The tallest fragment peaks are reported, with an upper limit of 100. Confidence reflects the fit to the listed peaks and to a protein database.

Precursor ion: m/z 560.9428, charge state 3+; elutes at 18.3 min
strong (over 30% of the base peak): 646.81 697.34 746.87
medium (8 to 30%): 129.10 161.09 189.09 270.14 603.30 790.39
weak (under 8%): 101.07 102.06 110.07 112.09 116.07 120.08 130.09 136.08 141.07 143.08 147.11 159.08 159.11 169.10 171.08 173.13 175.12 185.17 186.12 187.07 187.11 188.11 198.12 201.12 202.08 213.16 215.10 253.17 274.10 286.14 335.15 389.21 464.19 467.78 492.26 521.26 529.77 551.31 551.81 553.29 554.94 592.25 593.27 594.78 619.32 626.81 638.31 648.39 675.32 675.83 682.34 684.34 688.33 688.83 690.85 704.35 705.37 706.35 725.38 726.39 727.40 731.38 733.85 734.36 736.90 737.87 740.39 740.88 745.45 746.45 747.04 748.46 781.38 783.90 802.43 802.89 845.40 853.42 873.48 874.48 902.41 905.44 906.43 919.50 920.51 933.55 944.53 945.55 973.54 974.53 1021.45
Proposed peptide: TSVTSFRGPGVQEGCR
Probability: 99%
PTMs: none; Molecular formula: C69H113N23O24S; Theoretical neutral mass: 1679.8050 Da; Precursor error: +1.0 ppm; Share of listed intensity explained: 64%; Bonds covered: 12 of 15; Protein match: 3-deoxy-8-phosphooctulonate synthase (Amuc_0676, B2UPX8); Location: 60-75; Protein's organism: Akkermansia muciniphila; Order taken from the database: P9-V11, G14-C15
Interpreted peaks:
| m/z | ion |
|---|---|
| 101.07 | Q immonium |
| 102.06 | E immonium |
| 112.09 | R-17 immonium |
| 120.08 | F immonium |
| 159.08 | int. EG-28 |
| 159.11 | int. SV-28 |
| 161.09 | a2 |
| 169.10 | int. SV-18 |
| 171.08 | b2-18 |
| 173.13 | int. VT-28 |
| 175.12 | y1 |
| 187.07 | int. EG |
| 187.11 | int. SV |
| 189.09 | b2 |
| 201.12 | int. VT |
| 270.14 | b3-18 |
| 335.15 | y3 |
| 389.21 | b4 |
| 464.19 | y4 |
| 492.26 | int. TSFR |
| 529.77 | y10(2+) |
| 554.94 | precursor-18(3+) |
| 592.25 | y5 |
| 594.78 | y11-17(2+) |
| 603.30 | y11(2+) |
| 638.31 | y12-17(2+) |
| 646.81 | y12(2+) |
| 688.33 | y13-18(2+) |
| 688.83 | y13-17(2+) |
| 697.34 | y13(2+) |
| 737.87 | y14-18(2+) |
| 746.87 | y14(2+) |
| 781.38 | y15-18(2+) |
| 790.39 | y15(2+) |
| 845.40 | y8 |
| 902.41 | y9 |

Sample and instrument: Taxonomy: Akkermansia muciniphila ATCC BAA-835. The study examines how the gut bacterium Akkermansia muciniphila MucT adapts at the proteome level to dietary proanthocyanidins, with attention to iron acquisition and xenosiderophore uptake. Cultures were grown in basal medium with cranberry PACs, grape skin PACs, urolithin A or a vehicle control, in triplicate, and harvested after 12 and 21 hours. Sample conditions: strain: MucT (ATCC BAA-835); material: cells; medium: basal medium; treatment: vehicle control; time: 21 h. The peptides come from proteins digested with trypsin. Instrument: Orbitrap Exploris 480, HCD.